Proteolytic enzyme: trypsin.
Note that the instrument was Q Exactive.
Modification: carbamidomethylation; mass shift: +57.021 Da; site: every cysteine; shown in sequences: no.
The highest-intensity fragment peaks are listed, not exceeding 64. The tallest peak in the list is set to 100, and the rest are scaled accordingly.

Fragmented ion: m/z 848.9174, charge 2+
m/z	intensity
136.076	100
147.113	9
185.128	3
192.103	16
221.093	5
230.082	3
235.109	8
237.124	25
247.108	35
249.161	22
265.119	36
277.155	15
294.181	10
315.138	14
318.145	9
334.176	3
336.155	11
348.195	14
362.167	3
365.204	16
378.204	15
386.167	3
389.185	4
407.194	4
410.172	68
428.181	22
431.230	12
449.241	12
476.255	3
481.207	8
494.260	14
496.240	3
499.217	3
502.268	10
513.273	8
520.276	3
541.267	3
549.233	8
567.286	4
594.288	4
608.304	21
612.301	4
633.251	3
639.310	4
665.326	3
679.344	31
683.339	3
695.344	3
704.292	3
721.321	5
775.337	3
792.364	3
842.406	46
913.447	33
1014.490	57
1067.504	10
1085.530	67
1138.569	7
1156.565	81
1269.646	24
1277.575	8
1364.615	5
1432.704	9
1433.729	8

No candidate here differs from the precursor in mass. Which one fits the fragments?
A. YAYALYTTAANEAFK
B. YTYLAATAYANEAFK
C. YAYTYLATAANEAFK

YTYLAATAYANEAFK, choice B.

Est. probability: 99%
Peak identities: Y immonium (136.076), y1 (147.113), internal-LA (185.128), internal-AY (235.109), a2 (237.124), b2-18 (247.108), b2 (265.119), y2-17 (277.155), y2 (294.181), internal-TAY-18 (318.145), internal-TAY (336.155), y3-17 (348.195), internal-TYL (378.204), internal-ANEA (386.167), internal-ATAY (407.194), b3-18 (410.172), b3 (428.181), internal-TYLA (449.241), y4-18 (476.255), y4 (494.260), a4 (513.273), b4 (541.267), b5-18 (594.288), y5 (608.304), b5 (612.301), b6-18 (665.326), y6 (679.344), b6 (683.339), y7 (842.406), y8 (913.447), y9 (1014.490), y10-18 (1067.504), y10 (1085.530), y11-18 (1138.569), y11 (1156.565), y12 (1269.646), y13 (1432.704)